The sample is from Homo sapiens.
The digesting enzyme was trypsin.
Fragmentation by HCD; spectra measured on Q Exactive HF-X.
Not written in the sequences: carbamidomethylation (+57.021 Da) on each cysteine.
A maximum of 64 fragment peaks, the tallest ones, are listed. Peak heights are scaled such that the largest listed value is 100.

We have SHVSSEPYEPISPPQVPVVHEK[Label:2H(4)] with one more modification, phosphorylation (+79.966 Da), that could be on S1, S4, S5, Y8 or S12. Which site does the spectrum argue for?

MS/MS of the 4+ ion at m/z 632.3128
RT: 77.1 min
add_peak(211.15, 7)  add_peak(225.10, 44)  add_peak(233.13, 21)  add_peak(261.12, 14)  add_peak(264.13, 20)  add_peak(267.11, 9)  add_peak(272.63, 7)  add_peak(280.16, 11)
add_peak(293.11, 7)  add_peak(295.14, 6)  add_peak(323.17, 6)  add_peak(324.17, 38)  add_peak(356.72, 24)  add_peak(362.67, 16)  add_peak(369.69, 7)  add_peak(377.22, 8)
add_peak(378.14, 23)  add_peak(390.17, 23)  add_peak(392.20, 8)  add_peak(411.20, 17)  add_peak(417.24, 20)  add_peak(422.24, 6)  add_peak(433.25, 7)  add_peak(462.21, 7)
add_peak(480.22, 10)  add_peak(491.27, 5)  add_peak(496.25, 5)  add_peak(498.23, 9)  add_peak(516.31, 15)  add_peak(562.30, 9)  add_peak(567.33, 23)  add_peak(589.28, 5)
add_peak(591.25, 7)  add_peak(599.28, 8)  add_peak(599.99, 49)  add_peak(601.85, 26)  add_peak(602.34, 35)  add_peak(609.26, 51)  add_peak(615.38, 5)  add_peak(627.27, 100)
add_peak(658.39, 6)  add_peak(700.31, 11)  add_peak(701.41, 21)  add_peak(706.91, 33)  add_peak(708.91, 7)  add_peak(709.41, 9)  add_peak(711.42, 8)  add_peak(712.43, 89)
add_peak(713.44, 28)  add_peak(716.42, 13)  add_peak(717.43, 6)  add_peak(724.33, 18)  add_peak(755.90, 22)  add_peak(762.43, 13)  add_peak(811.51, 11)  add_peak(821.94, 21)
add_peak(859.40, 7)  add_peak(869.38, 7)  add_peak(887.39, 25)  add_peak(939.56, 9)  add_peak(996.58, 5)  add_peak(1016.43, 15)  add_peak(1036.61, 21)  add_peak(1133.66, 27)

Localization to S12 is in line with y13++ at 755.90, b8+ at 887.39 and b9+ at 1016.43; localization to Y8 is not. On the basis of b6+ at 627.27, y13++ at 755.90 and b8+ at 887.39, the site that fits is S12, not S5. b6+ at 627.27, y13++ at 755.90 and b8+ at 887.39 can be matched with the modification on S12, but not with it on S4. Assigned site S12: SHVSSEPYEPIS[Phospho]PPQVPVVHEK[Label:2H(4)].

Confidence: confident, 99%
Fragment annotation: b6+ (627.27), y6+ (712.43), b6-H2O+ (609.26), b2+ (225.10), b3+ (324.17), y13-H3PO4++ (706.91), y10+ (1133.66), y11-H3PO4++ (601.85), b8+ (887.39), y6++ (356.72), internal PIS[Phospho] (378.14), internal EPY (390.17), y10++ (567.33), y13++ (755.90), internal PY-CO (233.13), y9+ (1036.61), y3+ (417.24), b7+ (724.33), b4+ (411.20), b7++ (362.67), y4+ (516.31), b9+ (1016.43), internal PY (261.12), internal PIS[Phospho]PPQ (700.31), b5-H2O+ (480.22), y8+ (939.56), internal PVVHE (562.30), b5+ (498.23), internal HE (267.11), a6+ (599.28), internal YE (293.11), internal PVVH (433.25), b8-H2O+ (869.38), internal PI (211.15), a8+ (859.40), internal PPQ (323.17), y12-H3PO4++ (658.39), internal PPQV (422.24), y5+ (615.38)